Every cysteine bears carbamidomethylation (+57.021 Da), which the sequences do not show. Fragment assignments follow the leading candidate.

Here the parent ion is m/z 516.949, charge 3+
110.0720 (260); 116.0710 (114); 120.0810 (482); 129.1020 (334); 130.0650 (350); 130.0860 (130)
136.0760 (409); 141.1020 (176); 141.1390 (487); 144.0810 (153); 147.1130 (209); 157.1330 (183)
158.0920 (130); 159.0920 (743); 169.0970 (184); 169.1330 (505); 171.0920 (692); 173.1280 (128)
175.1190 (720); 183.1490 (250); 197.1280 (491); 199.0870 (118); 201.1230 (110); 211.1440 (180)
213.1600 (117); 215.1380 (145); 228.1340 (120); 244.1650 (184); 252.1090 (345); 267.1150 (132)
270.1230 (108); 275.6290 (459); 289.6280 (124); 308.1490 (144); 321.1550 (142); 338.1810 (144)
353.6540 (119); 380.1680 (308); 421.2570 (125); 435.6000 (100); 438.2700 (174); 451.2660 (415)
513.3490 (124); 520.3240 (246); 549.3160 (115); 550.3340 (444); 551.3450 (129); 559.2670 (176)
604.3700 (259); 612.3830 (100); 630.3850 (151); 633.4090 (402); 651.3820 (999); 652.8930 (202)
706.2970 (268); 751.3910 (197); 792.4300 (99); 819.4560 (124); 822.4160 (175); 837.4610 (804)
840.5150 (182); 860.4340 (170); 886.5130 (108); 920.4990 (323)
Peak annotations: 175.12 [y1 +R]; 421.26 [y3 +FV]; 520.32 [y4 +V]; 633.41 [y5 +I]; 559.27 [b4]; 706.30 [b5 +M[+15.9949]]; 353.65 [b5 2+]; 158.09 [y1-NH3]; 120.08 [immonium F]
Peptide: LRECM[+15.9949]PLIVFVR
Estimated probability: 99%
Other contenders: -
PTMs: oxidation on M5 | Chemical formula: C69H117N19O17S2 | Calculated mass: 1547.8316 Da | Share of listed intensity explained: 16% | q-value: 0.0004 | Measured neutral mass: 1547.825 Da | Order not fixed by the main ion series: L1-C4, P6-L7, F10-V11

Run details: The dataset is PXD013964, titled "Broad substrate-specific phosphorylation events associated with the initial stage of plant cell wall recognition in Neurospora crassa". The analysed material came from Neurospora crassa. The sample: strain: FGSC 2489; genotype: wild type; medium: Vogel's salts, pre-grown on 2% sucrose; treatment: glucomannodextrins; dose: 2 mM; time: 2 minute. For digestion, trypsin was used. Measurements were performed with Q Exactive as the instrument.